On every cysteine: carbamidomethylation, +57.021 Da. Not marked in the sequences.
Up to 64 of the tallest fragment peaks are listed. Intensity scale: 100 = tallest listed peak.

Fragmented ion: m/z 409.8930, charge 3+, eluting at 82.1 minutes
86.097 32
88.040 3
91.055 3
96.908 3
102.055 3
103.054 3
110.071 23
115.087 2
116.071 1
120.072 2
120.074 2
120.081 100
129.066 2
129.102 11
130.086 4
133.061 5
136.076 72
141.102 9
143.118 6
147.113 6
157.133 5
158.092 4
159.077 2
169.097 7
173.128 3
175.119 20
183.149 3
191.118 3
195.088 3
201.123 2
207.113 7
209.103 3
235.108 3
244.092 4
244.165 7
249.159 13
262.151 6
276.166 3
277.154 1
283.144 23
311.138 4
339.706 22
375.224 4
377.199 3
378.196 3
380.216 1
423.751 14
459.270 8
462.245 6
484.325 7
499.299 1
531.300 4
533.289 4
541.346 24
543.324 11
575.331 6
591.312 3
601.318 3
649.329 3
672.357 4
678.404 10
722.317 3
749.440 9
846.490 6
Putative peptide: FYAPAHGPIVR
Match confidence: 99%
Explained intensity: 72%
Bonds covered: 7 of 10
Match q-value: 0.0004
Precursor neutral mass: 1226.657 Da
Stretches of unproven order: F1-Y2, P8-V10
Ion assignments: Imm-F (120.081) | Imm-Y (136.076) | Imm-L/I (86.097) | y5+ (541.346) | a2+ (283.144) | Imm-H (110.071) | y6++ (339.706) | y1+ (175.119) | y8++ (423.751) | y6+ (678.404) | y7+ (749.440) | int(AP-CO) (141.102) | y9++ (459.270) | y4+ (484.325) | int(YA-CO) (207.113) | int(AP) (169.097) | y8+ (846.490) | y1-NH3+ (158.092) | y7++ (375.224) | b2+ (311.138) | int(YA) (235.108) | int(AH) (209.103) | int(HG) (195.088)

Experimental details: Origin (species): Phormidium sp. OSCR. The sample: material: cell pellet; treatment: 13C-bicarbonate (2% 13C); setting: stirred photobioreactor, 16:8 h light:dark. Proteins were digested with trypsin. Acquisition: HCD on Q Exactive.